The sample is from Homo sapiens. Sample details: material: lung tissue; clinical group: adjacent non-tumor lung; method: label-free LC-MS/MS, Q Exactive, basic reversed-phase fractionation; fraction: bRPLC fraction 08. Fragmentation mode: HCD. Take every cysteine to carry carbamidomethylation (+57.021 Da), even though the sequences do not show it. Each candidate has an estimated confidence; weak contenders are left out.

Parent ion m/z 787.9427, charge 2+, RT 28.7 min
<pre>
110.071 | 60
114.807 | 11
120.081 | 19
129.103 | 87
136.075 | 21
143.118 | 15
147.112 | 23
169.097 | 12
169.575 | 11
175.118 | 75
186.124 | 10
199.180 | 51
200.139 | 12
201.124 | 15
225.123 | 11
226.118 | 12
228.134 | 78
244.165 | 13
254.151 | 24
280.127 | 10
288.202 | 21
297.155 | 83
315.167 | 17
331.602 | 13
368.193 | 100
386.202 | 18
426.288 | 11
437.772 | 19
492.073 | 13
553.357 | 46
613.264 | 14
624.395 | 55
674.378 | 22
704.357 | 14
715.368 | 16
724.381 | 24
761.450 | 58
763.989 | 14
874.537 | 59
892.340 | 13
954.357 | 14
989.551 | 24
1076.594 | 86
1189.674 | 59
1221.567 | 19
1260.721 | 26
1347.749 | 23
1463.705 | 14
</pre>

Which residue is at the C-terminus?
Arginine, written R.

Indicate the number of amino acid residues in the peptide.
The peptide has 14 residues.

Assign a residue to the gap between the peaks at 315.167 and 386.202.
Gap: 71.035 | Match: alanine (A) | Residue mass: 71.037

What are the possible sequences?
(carb)-ALSALSDLHAHKLR 99%

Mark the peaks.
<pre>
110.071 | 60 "immonium H"
114.807 | 11 "?"
120.081 | 19 "?"
129.103 | 87 "?"
136.075 | 21 "?"
143.118 | 15 "?"
147.112 | 23 "?"
169.097 | 12 "?"
169.575 | 11 "?"
175.118 | 75 "y1+"
186.124 | 10 "?"
199.180 | 51 "?"
200.139 | 12 "a2+"
201.124 | 15 "internal LS"
225.123 | 11 "?"
226.118 | 12 "?"
228.134 | 78 "b2+"
244.165 | 13 "?"
254.151 | 24 "?"
280.127 | 10 "?"
288.202 | 21 "y2+"
297.155 | 83 "b3-H2O+"
315.167 | 17 "b3+"
331.602 | 13 "?"
368.193 | 100 "b4-H2O+"
386.202 | 18 "b4+"
426.288 | 11 "?"
437.772 | 19 "y7++"
492.073 | 13 "?"
553.357 | 46 "y4+"
613.264 | 14 "?"
624.395 | 55 "y5+"
674.378 | 22 "y12++"
704.357 | 14 "?"
715.368 | 16 "?"
724.381 | 24 "?"
761.450 | 58 "y6+"
763.989 | 14 "?"
874.537 | 59 "y7+"
892.340 | 13 "?"
954.357 | 14 "?"
989.551 | 24 "y8+"
1076.594 | 86 "y9+"
1189.674 | 59 "y10+"
1221.567 | 19 "?"
1260.721 | 26 "y11+"
1347.749 | 23 "y12+"
1463.705 | 14 "?"
</pre>

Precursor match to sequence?
m/z (calc) = 787.9417; error = +1.3 ppm.

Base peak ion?
mz=368.193; ion=b4-H2O+; description=the first 4 residues (ALSA), charge 1+ after loss of water

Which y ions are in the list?
y1, y2, y4, y5, y6, y7, y8, y9, y10, y11 and y12.

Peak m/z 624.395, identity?
m/z 624.395 corresponds to y5+, i.e. the last 5 residues (AHKLR), charge 1+.